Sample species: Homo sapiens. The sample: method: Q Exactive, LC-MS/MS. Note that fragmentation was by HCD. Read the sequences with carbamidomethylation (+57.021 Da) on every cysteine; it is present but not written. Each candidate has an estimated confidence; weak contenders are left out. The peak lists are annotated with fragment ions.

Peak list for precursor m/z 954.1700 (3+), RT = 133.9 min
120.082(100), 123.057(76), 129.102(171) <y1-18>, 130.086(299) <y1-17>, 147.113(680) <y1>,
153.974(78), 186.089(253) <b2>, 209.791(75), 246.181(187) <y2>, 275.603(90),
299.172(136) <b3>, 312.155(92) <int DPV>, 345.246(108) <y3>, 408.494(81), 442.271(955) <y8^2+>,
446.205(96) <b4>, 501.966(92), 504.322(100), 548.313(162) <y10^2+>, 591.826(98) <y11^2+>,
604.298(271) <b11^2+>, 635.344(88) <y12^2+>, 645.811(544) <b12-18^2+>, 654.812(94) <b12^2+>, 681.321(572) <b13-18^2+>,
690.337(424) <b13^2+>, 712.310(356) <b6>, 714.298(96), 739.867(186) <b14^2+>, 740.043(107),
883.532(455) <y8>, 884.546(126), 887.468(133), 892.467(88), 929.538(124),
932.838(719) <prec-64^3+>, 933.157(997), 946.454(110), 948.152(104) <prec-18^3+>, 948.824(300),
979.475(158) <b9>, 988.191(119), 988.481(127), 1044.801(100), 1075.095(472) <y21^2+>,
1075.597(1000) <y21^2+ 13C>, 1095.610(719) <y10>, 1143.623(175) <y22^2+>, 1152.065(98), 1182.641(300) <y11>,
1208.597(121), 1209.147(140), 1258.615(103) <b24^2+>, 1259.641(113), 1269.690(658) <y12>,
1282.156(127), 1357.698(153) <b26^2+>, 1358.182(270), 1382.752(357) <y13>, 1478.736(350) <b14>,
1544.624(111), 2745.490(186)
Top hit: NALM[Oxidation]EHPAVVETAVISSPDPVRGEVVK
Confidence: firm, 99%
Calculated monoisotopic mass: 2859.4800 Da | Precursor error: +2.8 ppm | Matched intensity: 73% | Backbone bonds with an ion: 17 of 26 | Protein: Acyl-coenzyme A synthetase ACSM2A, mitochondrial (ACSM2A, Q08AH3) | Position in protein: 480-506 | Species: Homo sapiens